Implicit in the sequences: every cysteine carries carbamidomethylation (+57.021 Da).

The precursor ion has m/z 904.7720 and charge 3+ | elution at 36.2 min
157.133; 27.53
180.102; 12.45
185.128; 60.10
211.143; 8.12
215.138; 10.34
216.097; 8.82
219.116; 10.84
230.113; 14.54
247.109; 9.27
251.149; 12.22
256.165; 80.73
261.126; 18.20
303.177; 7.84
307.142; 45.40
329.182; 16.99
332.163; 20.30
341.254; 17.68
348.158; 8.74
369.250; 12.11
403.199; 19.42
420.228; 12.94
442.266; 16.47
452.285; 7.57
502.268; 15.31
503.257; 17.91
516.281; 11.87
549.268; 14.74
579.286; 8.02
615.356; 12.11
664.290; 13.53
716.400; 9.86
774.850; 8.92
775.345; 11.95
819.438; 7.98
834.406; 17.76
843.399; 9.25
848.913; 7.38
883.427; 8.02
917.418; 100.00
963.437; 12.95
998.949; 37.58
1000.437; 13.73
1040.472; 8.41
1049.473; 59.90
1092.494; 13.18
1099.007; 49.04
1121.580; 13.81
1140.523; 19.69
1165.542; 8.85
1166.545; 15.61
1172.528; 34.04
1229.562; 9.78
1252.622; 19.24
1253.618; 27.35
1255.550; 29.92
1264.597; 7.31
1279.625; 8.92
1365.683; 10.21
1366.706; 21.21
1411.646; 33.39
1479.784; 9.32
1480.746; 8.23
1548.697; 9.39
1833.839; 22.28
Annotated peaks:
917.418	y16^2
256.165	b3
185.128	b2
1049.473	y18^2
1099.007	y19^2
307.142	y2
998.949	y17^2
1172.528	y20^2
1411.646	y12
1255.550	y10
157.133	a2
1833.839	y16
332.163	ALM[Oxidation] internal
1140.523	y20-CH4SO^2
403.199	y3-NH3
261.126	LM[Oxidation] internal
834.406	y7
341.254	a4
549.268	y4
664.290	y5
1092.494	y9
963.437	y8
420.228	y3
369.250	b4
615.356	b6
775.345	y13^2 isotope
516.281	b5
219.116	M[Oxidation]V-CO internal
716.400	b7
1548.697	y13
247.109	M[Oxidation]V internal
843.399	y22^3
774.850	y13^2
348.158	M[Oxidation]VT internal
1040.472	y18-H2O^2
579.286	PSTHGV internal
883.427	precursor-CH4SO^3
452.285	b5-CH4SO
1264.597	y22^2
Proposed sequence: LAALM[Oxidation]VTYPSTHGVYEEGIDEICK (confident, 99%)
Elemental formula: C119H186N28O40S2
Precursor error: +4.4 ppm
Matched intensity: 74%
Bond coverage: 17 of 23
Observed mass: 2711.294 Da

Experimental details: Biological source: Nicotiana benthamiana. Experimental condition: material: leaf; treatment: biotin labelling; time: 30 min; extract: streptavidin enrichment of biotinylated proteins. Proteins were subjected to digestion with trypsin. Measured on Q Exactive (HCD).